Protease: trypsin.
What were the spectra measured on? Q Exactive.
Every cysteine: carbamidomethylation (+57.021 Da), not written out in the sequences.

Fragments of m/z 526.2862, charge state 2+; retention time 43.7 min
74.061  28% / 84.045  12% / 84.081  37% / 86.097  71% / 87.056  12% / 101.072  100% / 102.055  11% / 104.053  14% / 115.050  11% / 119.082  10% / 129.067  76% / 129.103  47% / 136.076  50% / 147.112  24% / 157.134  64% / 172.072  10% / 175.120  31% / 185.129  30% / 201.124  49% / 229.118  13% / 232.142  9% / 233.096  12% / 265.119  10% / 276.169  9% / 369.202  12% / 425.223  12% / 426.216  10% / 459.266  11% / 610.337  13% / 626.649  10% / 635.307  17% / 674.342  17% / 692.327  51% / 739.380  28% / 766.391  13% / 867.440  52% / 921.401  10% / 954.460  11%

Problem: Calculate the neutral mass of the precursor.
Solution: 1050.558 Da, calculated as (m/z − 1.00728) × 2.

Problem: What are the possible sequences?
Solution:
#1 ALQELQHGR - 0.99

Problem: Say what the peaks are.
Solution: {"175.120": "y(1)", "232.142": "y(2)", "369.202": "y(3)", "610.337": "y(5)", "739.380": "y(6)", "867.440": "y(7)", "185.129": "b(2)", "425.223": "y(7)-H2O^2+", "157.134": "a(2)", "84.045": "imm. E-H2O", "86.097": "imm. L/I", "101.072": "imm. Q", "102.055": "imm. E"}